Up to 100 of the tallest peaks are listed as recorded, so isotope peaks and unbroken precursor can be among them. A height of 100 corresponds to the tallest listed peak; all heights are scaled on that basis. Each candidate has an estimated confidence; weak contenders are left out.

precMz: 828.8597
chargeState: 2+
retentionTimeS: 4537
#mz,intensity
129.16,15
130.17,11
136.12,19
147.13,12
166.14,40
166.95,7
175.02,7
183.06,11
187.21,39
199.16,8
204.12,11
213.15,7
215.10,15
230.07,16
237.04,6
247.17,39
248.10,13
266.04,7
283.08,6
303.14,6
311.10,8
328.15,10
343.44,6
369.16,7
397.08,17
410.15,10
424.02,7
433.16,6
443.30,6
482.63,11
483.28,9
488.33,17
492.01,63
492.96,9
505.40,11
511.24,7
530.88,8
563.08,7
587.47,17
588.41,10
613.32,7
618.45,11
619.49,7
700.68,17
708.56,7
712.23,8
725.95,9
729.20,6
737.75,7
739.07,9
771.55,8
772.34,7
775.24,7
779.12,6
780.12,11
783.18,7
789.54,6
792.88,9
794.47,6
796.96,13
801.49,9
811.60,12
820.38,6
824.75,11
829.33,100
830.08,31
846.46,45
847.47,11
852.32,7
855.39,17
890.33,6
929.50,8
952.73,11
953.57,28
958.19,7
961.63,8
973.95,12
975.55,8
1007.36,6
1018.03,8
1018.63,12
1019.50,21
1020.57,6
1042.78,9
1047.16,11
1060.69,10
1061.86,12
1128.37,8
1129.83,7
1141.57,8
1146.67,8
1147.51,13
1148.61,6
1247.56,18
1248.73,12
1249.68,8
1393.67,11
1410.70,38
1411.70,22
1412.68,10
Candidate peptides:
1. VM(ox)YTQYEDESFTK, 0.99
Fragment assignments: 147.13: y1 | 855.39: y7 | 1247.56: y10 | 1410.70: y11 | 247.17: b2 | 410.15: b3 | 511.24: b4 | 129.16: y1-H2O | 483.28: a4 | 230.07: y2-H2O or b2-NH3 | 136.12: imm Y | 1248.73: y10 13C | 1411.70: y11 13C

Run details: organism=Homo sapiens. Proteolysis: trypsin. MS instrument: Orbitrap Fusion | fragmentation: HCD. Fragment m/z values are accurate only to about 0.5.